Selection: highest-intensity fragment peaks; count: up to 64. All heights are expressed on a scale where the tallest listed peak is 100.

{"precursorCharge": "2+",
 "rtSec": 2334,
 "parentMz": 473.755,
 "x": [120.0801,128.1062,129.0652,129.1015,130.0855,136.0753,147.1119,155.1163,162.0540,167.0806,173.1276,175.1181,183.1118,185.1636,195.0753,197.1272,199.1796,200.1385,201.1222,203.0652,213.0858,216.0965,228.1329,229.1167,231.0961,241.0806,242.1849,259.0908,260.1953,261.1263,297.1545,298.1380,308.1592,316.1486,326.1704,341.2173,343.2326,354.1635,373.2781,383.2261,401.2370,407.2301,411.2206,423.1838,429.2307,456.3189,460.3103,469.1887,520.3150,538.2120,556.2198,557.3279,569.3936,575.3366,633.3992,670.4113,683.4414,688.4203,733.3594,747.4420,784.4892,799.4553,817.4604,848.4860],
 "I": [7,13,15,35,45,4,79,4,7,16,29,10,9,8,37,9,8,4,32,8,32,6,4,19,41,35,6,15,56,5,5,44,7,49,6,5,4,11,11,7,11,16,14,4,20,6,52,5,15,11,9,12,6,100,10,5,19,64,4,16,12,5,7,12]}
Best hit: EELDSLIK [0.99]
Modified residues: none | Chemical formula: C41H71N9O16 | Matched intensity: 68% | Bond coverage: 7 of 7 | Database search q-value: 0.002 | Observed mass: 945.495 Da | Order not fixed by the main ion series: none
Explained peaks:
m/z 147.11: y1
m/z 260.20: y2
m/z 373.28: y3
m/z 460.31: y4
m/z 575.34: y5
m/z 688.42: y6
m/z 817.46: y7
m/z 259.09: b2
m/z 129.10: y1-H2O
m/z 130.09: y1-NH3
m/z 242.18: y2-H2O
m/z 557.33: y5-H2O
m/z 670.41: y6-H2O
m/z 799.46: y7-H2O
m/z 241.08: b2-H2O
m/z 354.16: b3-H2O
m/z 469.19: b4-H2O
m/z 556.22: b5-H2O
m/z 231.10: a2
m/z 173.13: SL-CO internal
m/z 183.11: SL-H2O internal
m/z 201.12: SL internal
m/z 203.07: DS internal
m/z 229.12: LD internal
m/z 298.14: LDS-H2O internal
m/z 316.15: LDS internal
m/z 429.23: LDSL internal

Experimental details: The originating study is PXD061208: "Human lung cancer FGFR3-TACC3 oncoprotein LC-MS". Material from Homo sapiens was analysed. Conditions of this sample: strain: A549; material: cell lysate immunoprecipitate; genotype: FGFR3 overexpression; extract: anti-FLAG immunoprecipitation. Proteolysis was carried out with trypsin. Instrument: Orbitrap Exploris 480 (fragmentation by HCD).